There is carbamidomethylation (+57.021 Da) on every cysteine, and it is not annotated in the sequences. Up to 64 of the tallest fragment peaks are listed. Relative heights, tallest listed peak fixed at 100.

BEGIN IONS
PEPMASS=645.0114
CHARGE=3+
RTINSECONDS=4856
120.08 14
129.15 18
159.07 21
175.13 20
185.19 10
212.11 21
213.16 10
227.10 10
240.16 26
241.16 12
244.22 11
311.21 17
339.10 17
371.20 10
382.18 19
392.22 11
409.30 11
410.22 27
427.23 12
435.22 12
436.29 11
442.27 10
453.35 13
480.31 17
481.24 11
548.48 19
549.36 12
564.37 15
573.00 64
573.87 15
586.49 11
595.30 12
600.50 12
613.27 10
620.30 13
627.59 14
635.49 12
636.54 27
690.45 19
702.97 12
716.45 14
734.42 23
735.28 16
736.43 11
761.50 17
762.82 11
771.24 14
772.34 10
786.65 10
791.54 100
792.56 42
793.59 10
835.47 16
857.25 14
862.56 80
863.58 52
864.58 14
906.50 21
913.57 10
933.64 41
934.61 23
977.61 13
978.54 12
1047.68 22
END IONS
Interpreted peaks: y1 at 175.13, y4 at 549.36, y5 at 620.30, y6 at 734.42, y7 at 835.47, y8 at 906.50, y9 at 977.61, b2 at 159.07, b4 at 371.20, b14^2 at 600.50, b3-H2O at 240.16
Top hit: ASVLSSLGAAVAATNAM[Oxidation]VQR (very high, 99%)
Modifications: oxidation on M17
Molecular formula: C80H141N25O28S
Matched intensity: 15%
Cleavages seen: 9 of 19
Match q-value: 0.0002
Source protein: Protein SEY1 homolog (TGME49_314970, S8G2I6)
Residues: 316-335
Order not fixed by the main ion series: A1-S2, V3-L4, S5-V11, M17-Q19

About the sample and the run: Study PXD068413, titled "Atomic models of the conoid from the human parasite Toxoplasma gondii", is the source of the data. Organism of origin: Toxoplasma gondii. Enzyme: trypsin. Source instrument: Orbitrap Eclipse. Fragment masses are of low resolution, good to about 0.5 m/z.